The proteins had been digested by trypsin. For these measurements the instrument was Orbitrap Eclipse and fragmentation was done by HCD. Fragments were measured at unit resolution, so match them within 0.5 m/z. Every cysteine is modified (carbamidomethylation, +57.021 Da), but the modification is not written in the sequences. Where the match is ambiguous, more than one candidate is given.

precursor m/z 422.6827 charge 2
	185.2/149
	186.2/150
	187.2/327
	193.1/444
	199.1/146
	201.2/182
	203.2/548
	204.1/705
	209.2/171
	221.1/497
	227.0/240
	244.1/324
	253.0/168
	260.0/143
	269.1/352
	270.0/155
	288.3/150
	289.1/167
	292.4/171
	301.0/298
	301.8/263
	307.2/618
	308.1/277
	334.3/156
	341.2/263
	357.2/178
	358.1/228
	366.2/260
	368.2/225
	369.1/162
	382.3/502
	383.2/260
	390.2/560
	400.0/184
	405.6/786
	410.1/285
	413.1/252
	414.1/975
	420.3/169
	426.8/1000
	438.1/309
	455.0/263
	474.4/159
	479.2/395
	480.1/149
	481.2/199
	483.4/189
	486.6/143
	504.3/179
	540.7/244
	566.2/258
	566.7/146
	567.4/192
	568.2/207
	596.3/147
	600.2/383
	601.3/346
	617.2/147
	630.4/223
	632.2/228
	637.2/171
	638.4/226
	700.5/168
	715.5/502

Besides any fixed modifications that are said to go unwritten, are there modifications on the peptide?
Yes. The peptide carries the following: cyclisation to pyroglutamate on the N-terminus.

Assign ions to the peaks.
204.1 is y2, 390.2 is y3, 504.3 is y4, 227.0 is b2, 341.2 is b3, 186.2 is y2-H2O, 209.2 is b2-H2O, 199.1 is a2, 414.1 is p-H2O 2+

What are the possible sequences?
[Gln->pyro-Glu]-QDNNWGK
Reliability: 90%

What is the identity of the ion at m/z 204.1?
Ion y2 is the peak at m/z 204.1: the last 2 residues (GK), charge 1+.

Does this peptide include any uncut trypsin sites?
Zero.